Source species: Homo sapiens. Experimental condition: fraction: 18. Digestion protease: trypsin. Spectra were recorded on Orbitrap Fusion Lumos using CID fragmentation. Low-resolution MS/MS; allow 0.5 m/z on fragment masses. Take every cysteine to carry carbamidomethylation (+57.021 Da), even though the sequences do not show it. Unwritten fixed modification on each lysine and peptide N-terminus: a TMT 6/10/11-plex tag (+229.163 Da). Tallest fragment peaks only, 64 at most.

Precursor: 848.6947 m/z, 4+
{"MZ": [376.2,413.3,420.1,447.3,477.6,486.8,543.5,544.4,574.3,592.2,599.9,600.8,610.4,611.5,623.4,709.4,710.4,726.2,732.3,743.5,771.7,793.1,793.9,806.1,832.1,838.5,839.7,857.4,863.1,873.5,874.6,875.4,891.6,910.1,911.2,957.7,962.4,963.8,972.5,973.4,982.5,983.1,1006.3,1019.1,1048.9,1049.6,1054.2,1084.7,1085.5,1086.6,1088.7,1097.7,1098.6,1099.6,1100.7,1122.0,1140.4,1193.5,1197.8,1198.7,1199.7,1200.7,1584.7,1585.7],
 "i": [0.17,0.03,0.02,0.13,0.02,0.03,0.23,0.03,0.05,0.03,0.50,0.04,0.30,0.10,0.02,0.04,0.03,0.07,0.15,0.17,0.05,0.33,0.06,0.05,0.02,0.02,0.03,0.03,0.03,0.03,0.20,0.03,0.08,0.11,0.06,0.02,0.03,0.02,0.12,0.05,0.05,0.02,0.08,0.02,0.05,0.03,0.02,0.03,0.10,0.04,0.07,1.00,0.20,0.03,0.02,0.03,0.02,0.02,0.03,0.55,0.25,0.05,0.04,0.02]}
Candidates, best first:
#1 GWTPSVDLLPPMSPLSFDPASEEVYAK, 99%
Chemical formula: C151[13C]8H241N31[15N]2O46S
Monoisotopic mass: 3390.7463 Da
Error: +1.0 ppm
Protein: HAUS augmin-like complex subunit 6 (HAUS6, Q7Z4H7)
Location: 394-420
Organism: Homo sapiens
Neutral mass: 3390.750 Da
Marked peaks: 376.2 = y(1)+, 447.3 = y(2)+, 610.4 = y(3)+, 709.4 = y(4)+, 838.5 = y(5)+, 891.6 = y(14)++, 1048.9 = y(17)++, 1097.7 = y(18)++, 574.3 = b(3)+, 857.4 = b(6)+, 972.5 = b(7)+, 1085.5 = b(8)+, 543.5 = b(8)++, 1198.7 = b(9)+, 599.9 = b(9)++, 806.1 = b(13)++, 1019.1 = b(17)-H2O++, 611.5 = y(3)+ 13C, 973.4 = b(7)+ 13C, 1086.6 = b(8)+ 13C, 1199.7 = b(9)+ 13C